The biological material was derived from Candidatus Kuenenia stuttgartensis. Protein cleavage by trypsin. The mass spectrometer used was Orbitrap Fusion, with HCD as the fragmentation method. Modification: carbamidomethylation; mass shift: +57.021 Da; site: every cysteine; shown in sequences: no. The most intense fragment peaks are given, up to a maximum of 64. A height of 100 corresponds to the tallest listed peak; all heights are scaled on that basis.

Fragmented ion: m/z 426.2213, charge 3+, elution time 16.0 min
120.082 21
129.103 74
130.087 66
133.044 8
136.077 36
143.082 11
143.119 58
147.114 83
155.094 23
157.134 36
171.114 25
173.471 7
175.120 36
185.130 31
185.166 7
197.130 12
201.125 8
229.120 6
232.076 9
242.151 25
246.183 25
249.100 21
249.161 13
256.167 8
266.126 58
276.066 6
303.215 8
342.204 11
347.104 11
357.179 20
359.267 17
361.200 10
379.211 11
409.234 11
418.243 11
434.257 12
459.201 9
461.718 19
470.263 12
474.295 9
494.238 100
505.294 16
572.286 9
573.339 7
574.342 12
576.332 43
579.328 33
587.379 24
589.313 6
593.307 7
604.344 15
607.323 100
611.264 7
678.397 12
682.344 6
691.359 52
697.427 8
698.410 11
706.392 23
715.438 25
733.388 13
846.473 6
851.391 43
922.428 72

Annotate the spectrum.
- y1, 175.12
- y2, 303.22
- y3, 434.26
- y4, 505.29
- y5, 576.33
- y6, 691.36
- y7, 851.39
- y8, 922.43
- y8²⁺, 461.72
- b2, 185.13
- b3, 256.17
- a2, 157.13
- internal-AAV, 242.15
- internal-ACD, 347.10
- immonium C(cam), 133.04

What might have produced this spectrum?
{"IAAVACDAAMKR": "99%"}
Probable co-eluting peptide: HQLDLVK (2+, m/z 426.75): y1 147.11, y2 246.18, b2 266.13, y3 359.27, b3 379.21, y4 474.30, b4 494.24, y5 587.38, b5 607.32, b6 706.39, y6 715.44